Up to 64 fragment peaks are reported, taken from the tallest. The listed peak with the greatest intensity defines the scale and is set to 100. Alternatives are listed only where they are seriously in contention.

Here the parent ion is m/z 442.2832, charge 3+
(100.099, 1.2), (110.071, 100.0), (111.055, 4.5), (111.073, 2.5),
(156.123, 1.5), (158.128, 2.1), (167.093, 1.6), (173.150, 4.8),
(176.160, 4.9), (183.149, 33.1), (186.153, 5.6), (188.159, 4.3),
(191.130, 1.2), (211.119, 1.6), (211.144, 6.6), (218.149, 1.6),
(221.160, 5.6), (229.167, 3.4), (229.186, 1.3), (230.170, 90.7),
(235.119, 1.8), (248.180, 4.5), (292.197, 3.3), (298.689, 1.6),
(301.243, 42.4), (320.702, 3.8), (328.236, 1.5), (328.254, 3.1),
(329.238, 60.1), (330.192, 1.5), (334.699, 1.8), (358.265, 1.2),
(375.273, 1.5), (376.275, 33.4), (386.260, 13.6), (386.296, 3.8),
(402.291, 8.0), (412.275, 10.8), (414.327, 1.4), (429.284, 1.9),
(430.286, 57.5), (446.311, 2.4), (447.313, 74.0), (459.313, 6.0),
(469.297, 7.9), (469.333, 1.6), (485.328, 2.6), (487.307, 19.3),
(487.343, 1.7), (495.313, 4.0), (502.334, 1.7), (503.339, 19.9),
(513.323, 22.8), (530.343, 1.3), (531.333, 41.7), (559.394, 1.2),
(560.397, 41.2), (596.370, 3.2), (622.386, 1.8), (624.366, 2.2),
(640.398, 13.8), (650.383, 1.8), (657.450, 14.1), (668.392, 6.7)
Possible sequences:
* (+229.16)-VTTHPLAK(+229.16) | secure
Mods: a TMT 6/10/11-plex tag on the N-terminus and a TMT 6/10/11-plex tag on K8
Intensity explained: 83%
Backbone bonds with an ion: 7 of 7
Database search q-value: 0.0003
Stretches of unproven order: none
Annotated peaks:
376.275,y1+
447.313,y2+
560.397,y3+
657.450,y4+
329.238,b1+
430.286,b2+
531.333,b3+
668.392,b4+
334.699,b4++
358.265,y1-H2O+
412.275,b2-H2O+
513.323,b3-H2O+
650.383,b4-H2O+
301.243,a1+
402.291,a2+
503.339,a3+
640.398,a4+
183.149,PL-CO internal
211.144,PL internal
235.119,HP internal
110.071,immonium H
230.170,whole tag
111.073,immonium H 13C

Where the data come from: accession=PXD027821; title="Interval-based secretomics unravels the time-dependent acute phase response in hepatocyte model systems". The specimen is from Homo sapiens. Conditions of this sample: material: secretome (cell culture supernatant). The enzyme used for digestion was trypsin. The experiment used Q Exactive as its mass spectrometer.